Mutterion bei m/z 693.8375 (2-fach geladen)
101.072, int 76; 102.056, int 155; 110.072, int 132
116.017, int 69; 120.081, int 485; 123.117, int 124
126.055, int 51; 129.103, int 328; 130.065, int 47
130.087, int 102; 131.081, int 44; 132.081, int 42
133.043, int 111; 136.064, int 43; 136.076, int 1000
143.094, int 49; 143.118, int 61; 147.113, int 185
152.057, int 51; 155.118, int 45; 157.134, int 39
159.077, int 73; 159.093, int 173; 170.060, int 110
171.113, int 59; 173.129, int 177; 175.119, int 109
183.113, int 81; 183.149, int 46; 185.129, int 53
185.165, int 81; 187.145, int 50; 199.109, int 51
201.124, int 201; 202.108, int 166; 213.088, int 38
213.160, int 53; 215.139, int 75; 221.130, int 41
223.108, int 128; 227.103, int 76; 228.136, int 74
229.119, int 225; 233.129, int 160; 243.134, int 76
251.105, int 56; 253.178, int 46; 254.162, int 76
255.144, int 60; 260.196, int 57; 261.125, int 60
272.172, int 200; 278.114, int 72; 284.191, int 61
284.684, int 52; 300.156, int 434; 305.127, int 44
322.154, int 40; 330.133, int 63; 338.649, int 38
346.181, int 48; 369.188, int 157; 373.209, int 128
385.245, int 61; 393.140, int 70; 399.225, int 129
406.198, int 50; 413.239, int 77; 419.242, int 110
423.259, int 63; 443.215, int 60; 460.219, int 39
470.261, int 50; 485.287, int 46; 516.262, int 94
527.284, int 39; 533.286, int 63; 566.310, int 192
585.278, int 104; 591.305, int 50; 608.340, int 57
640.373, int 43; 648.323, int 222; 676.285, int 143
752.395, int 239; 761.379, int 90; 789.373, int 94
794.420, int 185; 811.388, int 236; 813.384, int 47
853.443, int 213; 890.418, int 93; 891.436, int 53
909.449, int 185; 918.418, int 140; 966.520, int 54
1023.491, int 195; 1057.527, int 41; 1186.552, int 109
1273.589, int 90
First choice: LSYNDVEFFPR (prob. 99%)
Modified residues: none
Chemical formula: C65H91N15O19
Calculated mass: 1385.6616 Da
Error: -0.8 ppm
Share of listed intensity explained: 34%
Bonds covered: 9 of 10
Source protein: Glutaredoxin 2 (Esi_0256_0009, D7FTR2)
Protein positions: 196-206
Species: Ectocarpus siliculosus
Neutral mass: 1385.660 Da
Residues the ladder does not order: V6-E7
Ions assigned: y1 175.119, y2 272.172, y3 419.242, y4 566.310, y6 794.420, y7 909.449, y8 1023.491, y9 1186.552, y10 1273.589, b2 201.124, y2-H2O 254.162, y2-NH3 255.144, y7-H2O 891.436, b2-H2O 183.113, b3-H2O 346.181, b4-H2O 460.219, a2 173.129, int. YND 393.140, immonium E 102.056, immonium F 120.081, immonium Y 136.076
Probable second peptide in the scan: IDALVAGVGTGGTLTGSGQYLK, charge 3, m/z 693.38; its peaks: y1 147.113, b2 229.119, y2 260.196, b3 300.156, b4 413.239, y3 423.259, y5 608.340, y7 752.395, y8 853.443, y9 966.520

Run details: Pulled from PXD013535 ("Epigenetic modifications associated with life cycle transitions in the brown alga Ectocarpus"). Source organism: Ectocarpus siliculosus. The sample: strain: Ec32; material: histones from isolated nuclei; extract: acid-extracted histones, SDS-PAGE gel band, protease digest. The proteins had been digested by trypsin. Instrument = Q Exactive HF-X; fragmentation = HCD.